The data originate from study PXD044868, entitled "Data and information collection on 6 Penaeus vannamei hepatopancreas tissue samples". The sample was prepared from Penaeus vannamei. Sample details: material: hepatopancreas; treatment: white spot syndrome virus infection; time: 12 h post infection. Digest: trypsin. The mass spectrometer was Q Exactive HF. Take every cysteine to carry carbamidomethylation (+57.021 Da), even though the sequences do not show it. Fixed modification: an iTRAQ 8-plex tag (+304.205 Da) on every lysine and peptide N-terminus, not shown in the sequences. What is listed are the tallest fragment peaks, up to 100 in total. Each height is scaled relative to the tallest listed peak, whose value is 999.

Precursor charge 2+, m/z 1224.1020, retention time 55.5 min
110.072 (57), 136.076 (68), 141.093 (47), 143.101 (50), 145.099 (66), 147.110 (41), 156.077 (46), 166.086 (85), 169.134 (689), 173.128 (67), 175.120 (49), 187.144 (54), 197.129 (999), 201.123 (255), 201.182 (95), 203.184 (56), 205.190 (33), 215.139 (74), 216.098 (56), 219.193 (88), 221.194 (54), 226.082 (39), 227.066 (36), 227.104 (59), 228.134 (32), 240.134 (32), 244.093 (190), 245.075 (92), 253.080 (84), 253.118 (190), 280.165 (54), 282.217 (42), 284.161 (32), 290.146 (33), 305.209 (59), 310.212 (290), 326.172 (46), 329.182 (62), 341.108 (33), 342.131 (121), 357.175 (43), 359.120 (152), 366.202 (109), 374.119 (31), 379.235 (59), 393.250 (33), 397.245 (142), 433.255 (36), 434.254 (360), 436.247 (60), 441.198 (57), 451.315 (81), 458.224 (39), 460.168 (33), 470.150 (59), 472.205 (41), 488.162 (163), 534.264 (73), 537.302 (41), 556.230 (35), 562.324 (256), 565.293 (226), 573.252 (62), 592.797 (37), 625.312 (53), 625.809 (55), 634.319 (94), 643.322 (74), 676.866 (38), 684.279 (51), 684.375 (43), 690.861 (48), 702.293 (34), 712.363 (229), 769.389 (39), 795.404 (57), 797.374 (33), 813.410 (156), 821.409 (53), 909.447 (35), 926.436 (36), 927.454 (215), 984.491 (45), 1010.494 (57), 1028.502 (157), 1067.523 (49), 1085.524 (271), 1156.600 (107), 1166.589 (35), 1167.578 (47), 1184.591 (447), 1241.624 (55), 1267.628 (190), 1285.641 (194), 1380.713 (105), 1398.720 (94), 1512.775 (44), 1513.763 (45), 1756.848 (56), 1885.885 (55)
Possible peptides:
#1 EMFTNTGVTINEDEPVISF, high
Molecular formula: C101[13C]7H167N24[15N]O37S
Calculated mass: 2446.1881 Da
Error: +0.6 ppm
Cleavage: one end was not made by the enzyme
Marked peaks: {"1184.591": "b8", "434.254": "b1", "310.212": "internal PVI", "1085.524": "b7", "562.324": "y5", "712.363": "b3", "565.293": "b2", "927.454": "b5", "1285.641": "b9", "253.118": "y2", "1267.628": "b9-H2O", "488.162": "internal NEDE", "1028.502": "b6", "813.410": "b4", "359.120": "internal NED", "397.245": "internal PVIS", "342.131": "internal DEP", "366.202": "y3", "1156.600": "a8", "1380.713": "b10-H2O", "1398.720": "b10", "166.086": "y1", "329.182": "internal TIN", "795.404": "b4-H2O", "1010.494": "b6-H2O", "441.198": "internal DEPV", "1756.848": "b13", "1885.885": "b14", "1067.523": "b7-H2O", "326.172": "internal EPV", "1512.775": "b11", "357.175": "internal INE", "684.375": "a3", "537.302": "a2", "472.205": "internal INED", "458.224": "internal TINE", "1166.589": "b8-H2O", "909.447": "b5-H2O", "341.108": "internal NED-H2O", "374.119": "internal EDE"}